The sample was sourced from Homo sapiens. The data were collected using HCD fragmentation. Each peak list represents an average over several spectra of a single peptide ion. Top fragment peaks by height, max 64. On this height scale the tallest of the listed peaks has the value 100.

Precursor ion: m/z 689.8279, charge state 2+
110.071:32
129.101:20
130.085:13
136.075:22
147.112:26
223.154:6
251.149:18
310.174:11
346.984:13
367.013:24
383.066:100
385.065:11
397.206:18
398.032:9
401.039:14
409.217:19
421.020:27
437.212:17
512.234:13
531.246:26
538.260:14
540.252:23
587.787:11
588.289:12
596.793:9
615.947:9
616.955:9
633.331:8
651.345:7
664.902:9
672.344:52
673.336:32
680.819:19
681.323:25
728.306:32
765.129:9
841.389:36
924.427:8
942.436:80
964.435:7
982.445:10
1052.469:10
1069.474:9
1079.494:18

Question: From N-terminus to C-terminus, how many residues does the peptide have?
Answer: Number of residues: 12.

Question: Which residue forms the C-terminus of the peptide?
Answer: K, lysine.

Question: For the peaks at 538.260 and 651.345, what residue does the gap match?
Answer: The two peaks differ by 113.085; this matches leucine or isoleucine (L/I), residue mass 113.084.

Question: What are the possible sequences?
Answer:
#1 ADLHTLSEDSYK 0.99

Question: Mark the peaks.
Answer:
942.436,y(8)
841.389,y(7)
110.071,H immonium
728.306,y(6)
531.246,y(9)-H2O^2+
147.112,y(1)
681.323,p-H2O^2+ M+1
540.252,y(9)^2+
136.075,Y immonium
129.101,y(1)-H2O
680.819,p-H2O^2+
409.217,a(4)
1079.494,y(9)
251.149,int LH
397.206,y(3)
437.212,b(4)
538.260,b(5)
512.234,y(4)
130.085,y(1)-NH3
588.289,y(10)-H2O^2+ M+1
310.174,y(2)
587.787,y(10)-H2O^2+
982.445,b(9)
596.793,y(10)^2+
1069.474,b(10)
924.427,y(8)-H2O
633.331,b(6)-H2O
651.345,b(6)
964.435,b(9)-H2O
223.154,int LH-CO

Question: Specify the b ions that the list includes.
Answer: b4, b5, b6, b9 and b10.

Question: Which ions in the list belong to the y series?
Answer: y1, y2, y3, y4, y6, y7, y8, y9 and y10.